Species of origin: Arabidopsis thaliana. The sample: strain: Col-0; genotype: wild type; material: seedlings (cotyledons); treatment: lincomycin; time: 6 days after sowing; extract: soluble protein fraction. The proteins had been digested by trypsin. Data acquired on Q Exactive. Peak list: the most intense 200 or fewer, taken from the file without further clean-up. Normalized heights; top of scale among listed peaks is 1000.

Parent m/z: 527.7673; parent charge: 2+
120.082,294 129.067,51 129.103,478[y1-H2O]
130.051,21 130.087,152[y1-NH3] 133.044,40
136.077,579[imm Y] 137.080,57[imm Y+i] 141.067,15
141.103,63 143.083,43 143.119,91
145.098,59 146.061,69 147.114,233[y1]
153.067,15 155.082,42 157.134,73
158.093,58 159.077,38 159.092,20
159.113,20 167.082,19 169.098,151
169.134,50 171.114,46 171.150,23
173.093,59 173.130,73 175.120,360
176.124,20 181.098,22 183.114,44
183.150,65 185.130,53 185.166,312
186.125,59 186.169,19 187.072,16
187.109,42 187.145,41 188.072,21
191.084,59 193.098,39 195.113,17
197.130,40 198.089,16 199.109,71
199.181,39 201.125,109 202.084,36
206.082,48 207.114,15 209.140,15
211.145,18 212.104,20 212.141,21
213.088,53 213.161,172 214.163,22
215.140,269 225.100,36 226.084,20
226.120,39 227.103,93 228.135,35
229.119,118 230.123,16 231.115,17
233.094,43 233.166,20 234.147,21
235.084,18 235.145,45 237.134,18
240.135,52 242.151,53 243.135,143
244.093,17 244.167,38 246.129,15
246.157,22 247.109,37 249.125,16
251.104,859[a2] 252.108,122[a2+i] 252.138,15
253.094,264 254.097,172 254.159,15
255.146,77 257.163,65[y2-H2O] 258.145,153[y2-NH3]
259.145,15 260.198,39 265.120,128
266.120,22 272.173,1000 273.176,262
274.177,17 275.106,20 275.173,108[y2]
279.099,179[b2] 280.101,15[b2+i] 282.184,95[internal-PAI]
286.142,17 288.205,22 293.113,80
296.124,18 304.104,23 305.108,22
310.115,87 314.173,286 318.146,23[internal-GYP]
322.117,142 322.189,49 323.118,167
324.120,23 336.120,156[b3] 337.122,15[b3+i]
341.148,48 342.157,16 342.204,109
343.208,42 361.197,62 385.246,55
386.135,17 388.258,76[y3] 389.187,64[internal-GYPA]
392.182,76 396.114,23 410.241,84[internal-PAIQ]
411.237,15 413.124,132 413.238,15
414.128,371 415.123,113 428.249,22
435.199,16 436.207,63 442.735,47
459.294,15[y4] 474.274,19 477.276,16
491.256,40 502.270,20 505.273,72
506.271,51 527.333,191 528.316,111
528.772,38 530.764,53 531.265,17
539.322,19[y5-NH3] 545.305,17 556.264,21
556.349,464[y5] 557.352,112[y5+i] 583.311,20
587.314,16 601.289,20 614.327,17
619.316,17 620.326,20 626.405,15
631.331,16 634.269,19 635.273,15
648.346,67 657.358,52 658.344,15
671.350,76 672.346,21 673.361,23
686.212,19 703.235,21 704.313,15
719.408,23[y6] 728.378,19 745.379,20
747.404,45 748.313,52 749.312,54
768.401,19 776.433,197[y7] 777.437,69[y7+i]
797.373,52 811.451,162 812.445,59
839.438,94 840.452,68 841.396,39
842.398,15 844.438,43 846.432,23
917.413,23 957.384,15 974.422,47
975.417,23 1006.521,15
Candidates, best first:
  DYGYPAIQK	0.99
Formula: C49H71N11O15
Order not fixed by the main ion series: D1-Y2